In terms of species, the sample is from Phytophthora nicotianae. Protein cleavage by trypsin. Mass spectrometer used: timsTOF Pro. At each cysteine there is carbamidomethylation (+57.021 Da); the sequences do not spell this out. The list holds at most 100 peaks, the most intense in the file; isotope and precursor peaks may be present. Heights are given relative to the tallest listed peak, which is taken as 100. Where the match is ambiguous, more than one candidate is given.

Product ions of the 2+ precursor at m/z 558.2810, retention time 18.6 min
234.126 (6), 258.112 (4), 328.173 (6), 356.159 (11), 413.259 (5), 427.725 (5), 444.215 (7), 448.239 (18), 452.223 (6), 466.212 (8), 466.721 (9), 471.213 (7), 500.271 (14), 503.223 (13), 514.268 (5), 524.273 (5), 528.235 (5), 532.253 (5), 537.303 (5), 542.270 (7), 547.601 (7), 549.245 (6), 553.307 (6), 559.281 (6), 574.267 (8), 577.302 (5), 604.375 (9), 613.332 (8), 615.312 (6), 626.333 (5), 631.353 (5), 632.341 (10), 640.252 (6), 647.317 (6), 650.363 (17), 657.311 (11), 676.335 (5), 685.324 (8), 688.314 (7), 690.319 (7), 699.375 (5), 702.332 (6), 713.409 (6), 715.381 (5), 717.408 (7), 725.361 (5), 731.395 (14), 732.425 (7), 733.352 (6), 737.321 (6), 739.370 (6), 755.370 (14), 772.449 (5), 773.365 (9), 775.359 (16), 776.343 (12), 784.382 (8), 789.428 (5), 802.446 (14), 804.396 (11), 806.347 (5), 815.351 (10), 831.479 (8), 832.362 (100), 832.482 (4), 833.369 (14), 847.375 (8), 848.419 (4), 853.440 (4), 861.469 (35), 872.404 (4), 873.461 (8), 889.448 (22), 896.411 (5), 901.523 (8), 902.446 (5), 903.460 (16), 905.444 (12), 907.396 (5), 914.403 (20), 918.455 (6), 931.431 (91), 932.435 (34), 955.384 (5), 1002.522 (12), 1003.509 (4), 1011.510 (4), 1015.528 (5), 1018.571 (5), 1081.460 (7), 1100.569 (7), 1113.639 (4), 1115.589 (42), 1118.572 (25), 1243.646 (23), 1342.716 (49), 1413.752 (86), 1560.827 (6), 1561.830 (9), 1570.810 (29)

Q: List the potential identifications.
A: AIVGSNAFAHE
Probability correct: 0.99
Next best: none found

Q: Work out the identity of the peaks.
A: 356.159 y3; 503.223 y4; 574.267 y5; 688.314 y6; 832.362 y8; 931.431 y9; 466.212 y9^2; 613.332 b7; 815.351 y8-NH3; 914.403 y9-NH3; 524.273 b6-H2O; 833.369 y8+i; 932.435 y9+i

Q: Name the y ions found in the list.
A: y3, y4, y5, y6, y8 and y9.

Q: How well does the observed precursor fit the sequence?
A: The mass error is +6.0 ppm, as the calculated m/z is 558.2776.

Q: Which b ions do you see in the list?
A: b7.

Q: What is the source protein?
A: 2-isopropylmalate synthase (AM587_10016888, W2GKT1), residues 325 to 335; it is shared, with other genes numbering 1.